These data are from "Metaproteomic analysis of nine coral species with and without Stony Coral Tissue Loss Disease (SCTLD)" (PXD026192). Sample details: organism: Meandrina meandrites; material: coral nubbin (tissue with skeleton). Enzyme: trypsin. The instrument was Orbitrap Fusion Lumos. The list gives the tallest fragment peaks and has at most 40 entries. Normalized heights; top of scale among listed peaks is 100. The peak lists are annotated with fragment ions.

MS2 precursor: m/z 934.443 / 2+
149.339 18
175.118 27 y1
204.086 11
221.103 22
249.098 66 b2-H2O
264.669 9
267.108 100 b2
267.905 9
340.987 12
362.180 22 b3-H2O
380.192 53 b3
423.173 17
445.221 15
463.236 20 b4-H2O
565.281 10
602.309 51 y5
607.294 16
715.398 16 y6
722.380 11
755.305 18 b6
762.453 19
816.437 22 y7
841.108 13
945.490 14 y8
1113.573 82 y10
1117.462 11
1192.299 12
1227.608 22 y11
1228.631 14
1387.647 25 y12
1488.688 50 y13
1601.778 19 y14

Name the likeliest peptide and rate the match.
- EHITC(cam)NPAETIPMAQR [very high, 99%]

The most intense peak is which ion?
Identity of m/z 267.108: b2 - the first 2 residues (EH), charge 1+.

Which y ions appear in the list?
y1, y5, y6, y7, y8, y10, y11, y12, y13 and y14.

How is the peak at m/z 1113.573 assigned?
The m/z 1113.573 peak is y10, meaning the last 10 residues (PAETIPMAQR), charge 1+.